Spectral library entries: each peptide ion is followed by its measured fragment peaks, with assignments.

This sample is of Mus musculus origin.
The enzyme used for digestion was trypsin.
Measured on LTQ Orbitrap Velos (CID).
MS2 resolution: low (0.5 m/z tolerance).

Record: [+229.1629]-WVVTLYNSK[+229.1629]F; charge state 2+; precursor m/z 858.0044
416.33 (42) [b1];
487.33 (12) [a2];
513.37 (15);
515.31 (46) [b2];
516.36 (11) [b2 isotope];
548.66 (13);
610.42 (12) [y3];
614.34 (50) [b3];
615.29 (11) [b3 isotope];
671.43 (12);
689.18 (13);
697.42 (15) [b4-H2O];
715.41 (38) [b4];
724.41 (33) [y4];
725.39 (11) [y4 isotope];
761.48 (17);
766.34 (23);
775.43 (74) [b9++];
776.36 (20);
784.51 (29);
810.51 (28) [b5-H2O];
811.44 (15) [b5-H2O isotope];
822.76 (11);
827.19 (12);
828.45 (46) [b5];
829.58 (16) [b5 isotope];
836.04 (20);
836.80 (18);
837.68 (20);
840.46 (10);
841.79 (21);
842.71 (19);
843.93 (18);
846.95 (13);
849.06 (43) [parent-H2O++];
887.47 (75) [y5];
888.50 (16) [y5 isotope];
892.76 (12);
921.40 (11);
942.19 (14);
945.08 (10);
950.87 (13);
963.66 (11);
985.57 (11);
991.51 (22) [b6];
1000.46 (41) [y6];
1014.18 (11);
1061.00 (15);
1091.93 (13);
1101.58 (100) [y7];
1102.61 (21) [y7 isotope];
1105.69 (17) [b7];
1200.64 (80) [y8];
1201.67 (21) [y8 isotope];
1209.64 (16);
1291.57 (13);
1299.69 (56) [y9];
1300.78 (12) [y9 isotope];
1485.74 (20);
1556.87 (13);
1557.81 (24);
1558.80 (23);
1559.75 (19);
1560.78 (24)
Posterior probability: 99%

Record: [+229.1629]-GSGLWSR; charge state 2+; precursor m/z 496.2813
158.07 (8) [y1-NH3];
159.15 (7);
175.13 (24) [y1];
227.17 (2);
230.15 (13);
245.11 (15) [y2-NH3];
262.14 (5) [y2];
274.11 (3);
287.10 (4) [b1];
346.29 (3) [a2];
350.75 (3);
365.72 (5);
374.24 (5) [b2];
376.31 (3);
386.74 (3);
409.22 (3);
413.19 (2) [b3-H2O];
414.20 (6);
431.20 (24) [b3];
448.20 (6) [y3];
449.13 (3);
452.51 (2);
457.24 (6);
463.36 (2);
468.63 (3);
472.24 (14);
473.23 (5);
474.16 (2);
475.06 (39);
476.82 (58);
477.52 (6);
478.47 (12);
481.31 (22);
487.31 (100) [parent-H2O++];
490.22 (2);
516.30 (13) [a4];
543.41 (3);
544.32 (80) [b4];
545.27 (5) [b4 isotope];
561.21 (3) [y4];
618.30 (8) [y5];
686.34 (3);
688.41 (9) [y6-NH3];
691.47 (2);
702.39 (15) [a5];
705.40 (11) [y6];
730.35 (93) [b5];
731.30 (8) [b5 isotope];
762.38 (24);
763.42 (2);
787.39 (4);
789.40 (9) [a6];
799.41 (7) [b6-H2O];
816.40 (6);
817.44 (52) [b6];
818.34 (6) [b6 isotope];
819.34 (5);
827.38 (3);
833.43 (32);
834.38 (57);
835.41 (43);
836.36 (46);
837.36 (54);
838.37 (6)
Posterior probability: 99%

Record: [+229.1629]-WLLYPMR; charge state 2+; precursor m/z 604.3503
230.84 (20);
231.67 (15);
377.42 (83);
387.08 (22);
389.81 (8);
404.39 (15);
416.66 (13) [b1];
417.33 (8);
418.04 (11);
487.28 (13);
488.27 (7);
489.76 (8);
490.79 (10);
491.71 (7);
518.71 (16);
526.33 (34);
530.05 (45);
563.46 (7);
566.59 (16) [y4];
567.51 (7) [y4 isotope];
576.36 (8);
577.21 (13);
615.17 (25);
619.50 (14);
620.46 (8);
623.40 (10);
629.12 (10);
634.42 (30);
642.91 (86);
656.97 (26);
661.66 (23);
670.87 (17);
671.55 (14);
679.53 (44) [y5];
690.45 (12);
691.57 (19);
693.64 (10);
712.85 (15);
719.65 (98);
723.56 (8);
724.43 (7);
744.87 (18);
753.51 (23);
754.63 (18);
767.41 (47);
777.64 (14);
787.48 (15);
788.28 (24);
792.66 (62) [y6];
800.00 (9);
800.75 (14);
805.68 (100) [b4];
819.33 (12);
838.26 (7);
840.59 (19);
841.58 (9);
978.53 (31);
1005.56 (7);
1033.55 (30) [b6];
1049.64 (18);
1050.56 (40);
1051.50 (29);
1052.46 (30);
1053.46 (40)
Posterior probability: 95%